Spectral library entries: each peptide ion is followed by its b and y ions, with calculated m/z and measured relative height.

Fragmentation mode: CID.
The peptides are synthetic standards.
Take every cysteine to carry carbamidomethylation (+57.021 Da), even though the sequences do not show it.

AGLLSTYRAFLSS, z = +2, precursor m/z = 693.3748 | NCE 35
Mz 242.15 Int 7.0 [b3]
Mz 306.17 Int 12.0 [y3]
Mz 355.23 Int 8.0 [b4]
Mz 431.74 Int 1.0 [b8++]
Mz 442.27 Int 4.0 [b5]
Mz 453.23 Int 11.0 [y4]
Mz 467.26 Int 2.0 [b9++]
Mz 516.26 Int 3.0 [y9++]
Mz 524.27 Int 9.0 [y5]
Mz 540.80 Int 31.0 [b10++]
Mz 543.31 Int 8.0 [b6]
Mz 572.80 Int 10.0 [y10++]
Mz 597.34 Int 94.0 [b11++]
Mz 629.35 Int 6.0 [y11++]
Mz 640.85 Int 100.0 [b12++]
Mz 657.86 Int 10.0 [y12++]
Mz 680.37 Int 11.0 [y6]
Mz 706.38 Int 2.0 [b7]
Mz 843.44 Int 21.0 [y7]
Mz 862.48 Int 22.0 [b8]
Mz 933.52 Int 29.0 [b9]
Mz 944.48 Int 18.0 [y8]
Mz 1031.52 Int 35.0 [y9]
Mz 1080.58 Int 73.0 [b10]
Mz 1144.60 Int 9.0 [y10]
Mz 1193.67 Int 62.0 [b11]

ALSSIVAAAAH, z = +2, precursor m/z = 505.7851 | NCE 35
Mz 156.08 Int 2.0 [y1]
Mz 185.13 Int 9.0 [b2]
Mz 227.11 Int 6.0 [y2]
Mz 270.15 Int 1.0 [y6++]
Mz 272.16 Int 4.0 [b3]
Mz 298.15 Int 18.0 [y3]
Mz 326.69 Int 1.0 [y7++]
Mz 359.19 Int 8.0 [b4]
Mz 369.19 Int 26.0 [y4]
Mz 370.21 Int 5.0 [y8++]
Mz 413.72 Int 5.0 [y9++]
Mz 440.23 Int 35.0 [y5]
Mz 470.27 Int 8.0 [y10++]
Mz 472.28 Int 41.0 [b5]
Mz 539.29 Int 100.0 [y6]
Mz 571.34 Int 15.0 [b6]
Mz 642.38 Int 18.0 [b7]
Mz 652.38 Int 10.0 [y7]
Mz 713.42 Int 12.0 [b8]
Mz 739.41 Int 9.0 [y8]
Mz 784.46 Int 5.0 [b9]
Mz 826.44 Int 46.0 [y9]
Mz 855.49 Int 3.0 [b10]

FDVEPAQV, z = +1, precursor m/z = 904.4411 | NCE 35
Mz 317.18 Int 2.0 [y3]
Mz 414.23 Int 100.0 [y4]
Mz 491.21 Int 3.0 [b4]
Mz 543.28 Int 8.0 [y5]
Mz 588.27 Int 2.0 [b5]
Mz 642.35 Int 5.0 [y6]
Mz 659.30 Int 20.0 [b6]
Mz 757.37 Int 1.0 [y7]
Mz 787.36 Int 81.0 [b7]

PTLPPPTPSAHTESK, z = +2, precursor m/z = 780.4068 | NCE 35
Mz 312.19 Int 1.0 [b3]
Mz 409.24 Int 2.0 [b4]
Mz 527.76 Int 3.0 [y10++]
Mz 576.29 Int 10.0 [y11++]
Mz 624.81 Int 100.0 [y12++]
Mz 663.84 Int 1.0 [b13++]
Mz 672.33 Int 1.0 [y6]
Mz 681.36 Int 12.0 [y13++]
Mz 704.40 Int 2.0 [b7]
Mz 707.35 Int 1.0 [b14++]
Mz 856.42 Int 4.0 [y8]
Mz 1054.52 Int 4.0 [y10]
Mz 1151.57 Int 10.0 [y11]
Mz 1248.62 Int 19.0 [y12]
Mz 1326.67 Int 1.0 [b13]

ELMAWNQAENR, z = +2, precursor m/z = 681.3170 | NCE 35
Mz 243.13 Int 8.0 [b2]
Mz 289.16 Int 16.0 [y2]
Mz 374.17 Int 10.0 [b3]
Mz 418.20 Int 20.0 [y3]
Mz 445.21 Int 9.0 [b4]
Mz 459.21 Int 6.0 [y7++]
Mz 489.24 Int 34.0 [y4]
Mz 494.73 Int 10.0 [y8++]
Mz 560.25 Int 48.0 [y9++]
Mz 616.80 Int 2.0 [y10++]
Mz 617.30 Int 24.0 [y5]
Mz 631.29 Int 20.0 [b5]
Mz 731.34 Int 100.0 [y6]
Mz 745.33 Int 5.0 [b6]
Mz 873.39 Int 7.0 [b7]
Mz 917.42 Int 75.0 [y7]
Mz 944.43 Int 6.0 [b8]
Mz 988.46 Int 50.0 [y8]
Mz 1073.47 Int 7.0 [b9]
Mz 1119.50 Int 12.0 [y9]
Mz 1187.52 Int 3.0 [b10]

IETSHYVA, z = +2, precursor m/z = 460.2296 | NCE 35
Mz 189.12 Int 2.1 [y2]
Mz 243.13 Int 38.1 [b2]
Mz 344.18 Int 3.1 [b3]
Mz 352.19 Int 3.1 [y3]
Mz 366.17 Int 12.4 [b6++]
Mz 403.69 Int 1.0 [y7++]
Mz 415.71 Int 100.0 [b7++]
Mz 431.21 Int 3.1 [b4]
Mz 489.25 Int 3.1 [y4]
Mz 568.27 Int 3.1 [b5]
Mz 576.28 Int 4.1 [y5]
Mz 677.33 Int 71.1 [y6]
Mz 731.34 Int 14.4 [b6]
Mz 806.37 Int 6.2 [y7]
Mz 830.40 Int 20.6 [b7]

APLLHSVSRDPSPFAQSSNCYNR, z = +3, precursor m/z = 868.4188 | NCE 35
Mz 282.18 Int 3.5 [b3]
Mz 395.27 Int 9.4 [b4]
Mz 403.23 Int 2.4 [b8++]
Mz 407.17 Int 1.2 [y6++]
Mz 450.69 Int 4.7 [y7++]
Mz 452.23 Int 3.5 [y3]
Mz 481.28 Int 3.5 [b9++]
Mz 514.71 Int 11.8 [y8++]
Mz 532.32 Int 17.7 [b5]
Mz 538.80 Int 29.4 [b10++]
Mz 550.23 Int 2.4 [y9++]
Mz 587.32 Int 3.5 [b11++]
Mz 612.26 Int 5.9 [y4]
Mz 619.36 Int 8.2 [b6]
Mz 623.77 Int 7.1 [y10++]
Mz 630.84 Int 11.8 [b12++]
Mz 672.29 Int 22.4 [y11++]
Mz 679.36 Int 5.9 [b13++]
Mz 715.81 Int 5.9 [y12++]
Mz 718.42 Int 11.8 [b7]
Mz 726.30 Int 11.8 [y5]
Mz 752.90 Int 17.7 [b14++]
Mz 764.34 Int 17.7 [y13++]
Mz 788.42 Int 28.2 [b15++]
Mz 805.46 Int 27.1 [b8]
Mz 813.33 Int 25.9 [y6]
Mz 821.85 Int 9.4 [y14++]
Mz 852.45 Int 25.9 [b16++]
Mz 895.96 Int 10.6 [b17++]
Mz 900.36 Int 32.9 [y7]
Mz 939.48 Int 7.1 [b18++]
Mz 943.42 Int 31.8 [y16++]
Mz 961.56 Int 4.7 [b9]
Mz 992.95 Int 18.8 [y17++]
Mz 996.50 Int 4.7 [b19++]
Mz 1028.42 Int 37.6 [y8]
Mz 1036.47 Int 100.0 [y18++]
Mz 1076.58 Int 22.4 [b10]
Mz 1099.46 Int 14.1 [y9]
Mz 1105.00 Int 78.8 [y19++]
Mz 1158.05 Int 5.9 [b21++]
Mz 1161.54 Int 30.6 [y20++]
Mz 1173.64 Int 2.4 [b11]
Mz 1215.07 Int 3.5 [b22++]
Mz 1218.08 Int 12.9 [y21++]
Mz 1246.53 Int 5.9 [y10]
Mz 1260.67 Int 9.4 [b12]
Mz 1343.58 Int 11.8 [y11]
Mz 1527.66 Int 21.2 [y13]

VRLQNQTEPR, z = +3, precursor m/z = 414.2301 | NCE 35
Mz 251.63 Int 4.2 [y4++]
Mz 256.18 Int 8.3 [b2]
Mz 272.17 Int 37.5 [y2]
Mz 306.18 Int 25.0 [b5++]
Mz 315.66 Int 8.3 [y5++]
Mz 369.26 Int 4.2 [b3]
Mz 370.21 Int 79.2 [b6++]
Mz 372.69 Int 12.5 [y6++]
Mz 401.21 Int 45.8 [y3]
Mz 420.74 Int 8.3 [b7++]
Mz 485.26 Int 12.5 [b8++]
Mz 493.26 Int 8.3 [y8++]
Mz 497.32 Int 20.8 [b4]
Mz 502.26 Int 100.0 [y4]
Mz 611.36 Int 12.5 [b5]
Mz 630.32 Int 4.2 [y5]

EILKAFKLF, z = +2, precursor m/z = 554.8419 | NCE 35
Mz 166.09 Int 23.9 [y1]
Mz 243.13 Int 10.9 [b2]
Mz 279.17 Int 37.0 [y2]
Mz 313.19 Int 15.2 [y5++]
Mz 351.71 Int 4.3 [b6++]
Mz 356.22 Int 4.3 [b3]
Mz 407.27 Int 6.5 [y3]
Mz 415.76 Int 10.9 [b7++]
Mz 433.78 Int 6.5 [y7++]
Mz 472.30 Int 100.0 [b8++]
Mz 484.31 Int 2.2 [b4]
Mz 490.32 Int 8.7 [y8++]
Mz 625.37 Int 10.9 [y5]
Mz 702.42 Int 8.7 [b6]
Mz 753.47 Int 13.0 [y6]
Mz 830.51 Int 39.1 [b7]
Mz 866.55 Int 10.9 [y7]
Mz 943.60 Int 43.5 [b8]

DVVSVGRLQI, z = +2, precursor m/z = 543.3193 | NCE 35
Mz 215.10 Int 18.0 [b2]
Mz 314.17 Int 18.0 [b3]
Mz 343.22 Int 2.0 [y6++]
Mz 357.20 Int 1.0 [b7++]
Mz 386.74 Int 2.0 [y7++]
Mz 401.20 Int 10.0 [b4]
Mz 436.27 Int 33.0 [y8++]
Mz 485.81 Int 1.0 [y9++]
Mz 500.27 Int 18.0 [b5]
Mz 529.35 Int 22.0 [y4]
Mz 557.29 Int 7.0 [b6]
Mz 586.37 Int 100.0 [y5]
Mz 685.44 Int 18.0 [y6]
Mz 772.47 Int 48.0 [y7]
Mz 871.54 Int 21.0 [y8]

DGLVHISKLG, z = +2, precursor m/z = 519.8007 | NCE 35
Mz 173.06 Int 2.0 [b2]
Mz 189.12 Int 14.0 [y2]
Mz 259.17 Int 3.0 [y5++]
Mz 261.64 Int 1.0 [b5++]
Mz 286.14 Int 27.0 [b3]
Mz 317.22 Int 13.0 [y3]
Mz 318.18 Int 3.0 [b6++]
Mz 327.70 Int 18.0 [y6++]
Mz 361.70 Int 1.0 [b7++]
Mz 377.23 Int 14.0 [y7++]
Mz 385.21 Int 21.0 [b4]
Mz 404.25 Int 38.0 [y4]
Mz 425.74 Int 24.0 [b8++]
Mz 433.78 Int 11.0 [y8++]
Mz 462.29 Int 48.0 [y9++]
Mz 482.28 Int 100.0 [b9++]
Mz 522.27 Int 3.0 [b5]
Mz 635.35 Int 42.0 [b6]
Mz 654.39 Int 95.0 [y6]
Mz 722.38 Int 23.0 [b7]
Mz 753.46 Int 19.0 [y7]
Mz 850.48 Int 43.0 [b8]
Mz 866.55 Int 1.0 [y8]

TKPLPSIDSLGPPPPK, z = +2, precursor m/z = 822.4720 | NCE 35
Mz 341.22 Int 5.0 [y3]
Mz 438.27 Int 4.0 [y4]
Mz 440.29 Int 5.0 [b4]
Mz 470.26 Int 1.0 [b9++]
Mz 535.32 Int 13.0 [y5]
Mz 537.34 Int 1.0 [b5]
Mz 554.31 Int 3.0 [y11++]
Mz 592.35 Int 12.0 [y6]
Mz 602.83 Int 100.0 [y12++]
Mz 603.84 Int 3.0 [b12++]
Mz 624.37 Int 2.0 [b6]
Mz 652.37 Int 2.0 [b13++]
Mz 659.37 Int 5.0 [y13++]
Mz 700.89 Int 5.0 [b14++]
Mz 705.43 Int 4.0 [y7]
Mz 707.90 Int 78.0 [y14++]
Mz 737.46 Int 5.0 [b7]
Mz 749.42 Int 3.0 [b15++]
Mz 771.95 Int 7.0 [y15++]
Mz 792.46 Int 22.0 [y8]
Mz 852.48 Int 9.0 [b8]
Mz 907.49 Int 15.0 [y9]
Mz 1020.57 Int 5.0 [y10]
Mz 1052.60 Int 4.0 [b10]
Mz 1107.60 Int 5.0 [y11]
Mz 1109.62 Int 6.0 [b11]
Mz 1204.66 Int 99.0 [y12]
Mz 1206.67 Int 6.0 [b12]
Mz 1303.73 Int 3.0 [b13]
Mz 1317.74 Int 4.0 [y13]
Mz 1414.79 Int 61.0 [y14]

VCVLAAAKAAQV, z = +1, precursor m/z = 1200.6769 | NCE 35
Mz 359.17 Int 2.0 [b3]
Mz 516.31 Int 9.0 [y5]
Mz 543.30 Int 4.0 [b5]
Mz 587.35 Int 14.0 [y6]
Mz 614.33 Int 14.0 [b6]
Mz 658.39 Int 10.0 [y7]
Mz 685.37 Int 44.0 [b7]
Mz 729.43 Int 5.0 [y8]
Mz 813.47 Int 20.0 [b8]
Mz 842.51 Int 3.0 [y9]
Mz 884.50 Int 82.0 [b9]
Mz 941.58 Int 5.0 [y10]
Mz 955.54 Int 87.0 [b10]
Mz 1083.60 Int 100.0 [b11]
Mz 1101.61 Int 8.0 [y11]

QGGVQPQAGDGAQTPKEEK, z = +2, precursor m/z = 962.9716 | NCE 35
Mz 276.16 Int 1.0 [y2]
Mz 342.18 Int 5.0 [b4]
Mz 405.20 Int 5.0 [y3]
Mz 470.24 Int 15.0 [b5]
Mz 533.29 Int 3.0 [y4]
Mz 615.80 Int 2.0 [y12++]
Mz 630.35 Int 49.0 [y5]
Mz 679.83 Int 3.0 [y13++]
Mz 695.35 Int 4.0 [b7]
Mz 728.36 Int 61.0 [y14++]
Mz 731.39 Int 23.0 [y6]
Mz 766.38 Int 4.0 [b8]
Mz 792.39 Int 10.0 [y15++]
Mz 823.41 Int 3.0 [b9]
Mz 825.40 Int 2.0 [b17++]
Mz 841.92 Int 6.0 [y16++]
Mz 859.45 Int 12.0 [y7]
Mz 870.43 Int 19.0 [y17++]
Mz 889.92 Int 11.0 [b18++]
Mz 898.94 Int 11.0 [y18++]
Mz 930.49 Int 14.0 [y8]
Mz 938.43 Int 30.0 [b10]
Mz 987.51 Int 100.0 [y9]
Mz 995.45 Int 1.0 [b11]
Mz 1066.49 Int 2.0 [b12]
Mz 1102.54 Int 7.0 [y10]
Mz 1159.56 Int 28.0 [y11]
Mz 1194.55 Int 6.0 [b13]
Mz 1230.60 Int 21.0 [y12]
Mz 1295.60 Int 8.0 [b14]
Mz 1358.65 Int 2.0 [y13]
Mz 1392.65 Int 1.0 [b15]
Mz 1455.71 Int 74.0 [y14]
Mz 1520.75 Int 2.0 [b16]
Mz 1583.77 Int 3.0 [y15]
Mz 1649.79 Int 2.0 [b17]